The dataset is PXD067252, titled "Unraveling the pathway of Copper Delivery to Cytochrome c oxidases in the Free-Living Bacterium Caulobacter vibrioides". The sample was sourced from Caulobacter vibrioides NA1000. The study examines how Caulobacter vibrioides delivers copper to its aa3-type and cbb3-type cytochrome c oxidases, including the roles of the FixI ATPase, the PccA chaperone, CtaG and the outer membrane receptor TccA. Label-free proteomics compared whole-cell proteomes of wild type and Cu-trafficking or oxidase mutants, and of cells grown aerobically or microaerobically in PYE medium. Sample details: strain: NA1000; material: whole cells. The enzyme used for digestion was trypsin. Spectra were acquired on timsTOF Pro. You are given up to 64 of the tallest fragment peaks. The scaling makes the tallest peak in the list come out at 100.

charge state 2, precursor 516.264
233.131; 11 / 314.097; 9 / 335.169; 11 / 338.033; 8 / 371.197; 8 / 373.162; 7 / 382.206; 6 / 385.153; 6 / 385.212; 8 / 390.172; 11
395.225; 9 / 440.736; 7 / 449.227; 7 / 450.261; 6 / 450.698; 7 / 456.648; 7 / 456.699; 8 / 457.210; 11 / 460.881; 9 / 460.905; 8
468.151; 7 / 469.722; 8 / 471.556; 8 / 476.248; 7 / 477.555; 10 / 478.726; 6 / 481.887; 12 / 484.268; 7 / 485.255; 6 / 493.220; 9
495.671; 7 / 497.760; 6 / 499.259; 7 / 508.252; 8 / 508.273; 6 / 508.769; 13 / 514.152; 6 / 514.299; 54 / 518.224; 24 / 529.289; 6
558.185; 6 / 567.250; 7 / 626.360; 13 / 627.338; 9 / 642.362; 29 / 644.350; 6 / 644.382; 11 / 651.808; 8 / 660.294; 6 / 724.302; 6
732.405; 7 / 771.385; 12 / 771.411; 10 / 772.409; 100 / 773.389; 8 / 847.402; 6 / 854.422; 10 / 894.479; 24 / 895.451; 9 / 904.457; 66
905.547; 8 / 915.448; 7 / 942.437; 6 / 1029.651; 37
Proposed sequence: M[Oxidation]IEQPELR (strong)
PTMs: oxidation on M1; Molecular formula: C43H74N12O15S; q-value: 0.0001; Taxon: Caulobacter vibrioides; Order not shown by the fragments: M1-I2, P5-R8
Fragment matches:
233.131 a2
390.172 b3
484.268 parent-CH4SO++
514.299 y4
518.224 b4
642.362 y5
771.411 y6